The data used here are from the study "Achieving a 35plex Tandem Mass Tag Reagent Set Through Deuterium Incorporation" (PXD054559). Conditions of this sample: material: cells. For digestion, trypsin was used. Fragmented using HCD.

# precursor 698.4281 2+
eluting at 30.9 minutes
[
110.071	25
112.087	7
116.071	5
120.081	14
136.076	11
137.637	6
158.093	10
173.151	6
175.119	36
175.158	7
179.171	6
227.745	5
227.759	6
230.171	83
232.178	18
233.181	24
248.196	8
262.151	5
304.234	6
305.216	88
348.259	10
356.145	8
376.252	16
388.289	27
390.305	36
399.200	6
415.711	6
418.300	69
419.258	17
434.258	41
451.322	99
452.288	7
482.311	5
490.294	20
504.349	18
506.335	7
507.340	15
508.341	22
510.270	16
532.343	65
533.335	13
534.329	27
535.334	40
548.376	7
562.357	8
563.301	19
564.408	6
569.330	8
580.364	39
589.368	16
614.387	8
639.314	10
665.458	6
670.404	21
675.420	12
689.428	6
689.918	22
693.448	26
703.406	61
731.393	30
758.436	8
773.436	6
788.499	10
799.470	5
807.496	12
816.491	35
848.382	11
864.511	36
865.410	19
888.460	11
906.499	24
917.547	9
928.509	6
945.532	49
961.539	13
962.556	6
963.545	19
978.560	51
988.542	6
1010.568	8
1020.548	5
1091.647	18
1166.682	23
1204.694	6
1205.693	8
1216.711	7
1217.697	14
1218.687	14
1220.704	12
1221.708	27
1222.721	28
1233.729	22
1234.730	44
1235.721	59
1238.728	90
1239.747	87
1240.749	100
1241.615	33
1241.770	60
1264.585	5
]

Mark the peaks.
y1 +K(+304.21) (451.322), y2 +E (580.364), y3 +L (693.448), y4 +N (807.496), y5 +G (864.511), y6 +N (978.560), b1 +(+304.21)-L (418.300), b2 +N (532.343), b3 +G (589.368), b4 +N (703.406), b5 +L (816.491), b6 +E (945.532), y2-H2O (562.357), b5-NH3 (799.470), b6-NH3 (928.509), a1 (390.305), a2 (504.349), a5 (788.499), parent-H2O^2+ (689.428), parent-NH3^2+ (689.918), internal NGNL (399.200), whole tag (305.216)

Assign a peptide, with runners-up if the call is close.
(+304.21)-LNGNLEK(+304.21)
Estimated probability: 0.99

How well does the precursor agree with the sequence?
The calculated m/z comes out at 698.4262, for an error of +2.7 ppm.

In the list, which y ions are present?
y1, y2, y3, y4, y5 and y6.